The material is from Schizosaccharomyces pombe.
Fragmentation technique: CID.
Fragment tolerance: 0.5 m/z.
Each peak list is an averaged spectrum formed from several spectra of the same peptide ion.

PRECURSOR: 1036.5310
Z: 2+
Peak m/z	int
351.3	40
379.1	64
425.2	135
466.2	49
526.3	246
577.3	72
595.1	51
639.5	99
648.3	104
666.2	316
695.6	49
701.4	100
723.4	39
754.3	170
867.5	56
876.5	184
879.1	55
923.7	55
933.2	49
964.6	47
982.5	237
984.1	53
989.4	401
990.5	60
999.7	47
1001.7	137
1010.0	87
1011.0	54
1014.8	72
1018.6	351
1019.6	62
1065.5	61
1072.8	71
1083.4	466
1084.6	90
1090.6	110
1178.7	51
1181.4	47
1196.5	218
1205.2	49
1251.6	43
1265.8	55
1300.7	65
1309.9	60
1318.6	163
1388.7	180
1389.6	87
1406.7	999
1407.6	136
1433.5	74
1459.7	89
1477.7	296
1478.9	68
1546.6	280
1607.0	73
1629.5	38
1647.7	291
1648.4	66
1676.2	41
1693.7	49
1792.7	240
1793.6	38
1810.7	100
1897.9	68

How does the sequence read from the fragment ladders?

In neutral form, the 2+ precursor at m/z 1036.5310 has a mass of 2071.047 Da.

Stepping through the y ions from the C-terminus, beginning from water plus a proton (19.018):
y ion 425.2: +406.2 = an unread stretch
y ion 526.3: +101.1 = T
y ion 639.5: +113.2 = L/I
y ion 754.3: +114.8 = D
y ion 867.5: +113.2 = L/I
y ion 982.5: +115.0 = D
y ion 1083.4: +100.9 = T
y ion 1196.5: +113.1 = L/I
y ion 1406.7: +210.2 = a gap that could be L/I + P
y ion 1477.7: +71.0 = A
y ion 1693.7: +216.0 = a gap that could be C + L/I, or D + T, or E + S
End of the y ladder to MH+: 378.4 = an unread stretch

Stepping through the b ions from the N-terminus, beginning from a proton (1.007):
b ion 379.1: +378.1 = an unread stretch
b ion 466.2: +87.1 = S
b ion 595.1: +128.9 = E
b ion 666.2: +71.1 = A
b ion 876.5: +210.3 = a gap that could be L/I + P
b ion 989.4: +112.9 = L/I
b ion 1090.6: +101.2 = T
b ion 1318.6: +228.0 = a gap that could be D + L/I, or E + V, or M + P, or N + N
b ion 1433.5: +114.9 = D
b ion 1546.6: +113.1 = L/I
b ion 1647.7: +101.1 = T
b ion 1810.7: +163.0 = Y
b ion 1897.9: +87.2 = S
Taking water and the last b ion from MH+ leaves 156.1 = R

Partial sequence: <378.1>SEA<210.3>LTDLDLTYSR. Any L could be I.

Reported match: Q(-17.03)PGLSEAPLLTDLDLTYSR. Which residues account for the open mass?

378.1 = Q(-17.03)PGL (calculated 378.190)
210.3 = PL (calculated 210.137)
Peptide mass: 2071.047 Da (calculated).

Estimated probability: 99%
Ions assigned: 351.3: a4, 379.1: b4, 425.2: y3, 466.2: b5, 526.3: y4, 577.3: b6-H2O, 595.1: b6, 639.5: y5, 648.3: b7-H2O, 666.2: b7, 754.3: y6, 867.5: y7, 876.5: b9, 982.5: y8, 989.4: b10, 990.5: b10 13C, 1065.5: y9-H2O, 1083.4: y9, 1084.6: y9 13C, 1090.6: b11, 1178.7: y10-H2O, 1196.5: y10, 1300.7: b13-H2O, 1318.6: b13, 1388.7: y12-H2O, 1389.6: y12-H2O 13C, 1406.7: y12, 1407.6: y12 13C, 1433.5: b14, 1459.7: y13-H2O, 1477.7: y13, 1546.6: b15, 1647.7: b16, 1693.7: y15, 1792.7: b17-H2O, 1793.6: b17-H2O 13C, 1810.7: b17, 1897.9: b18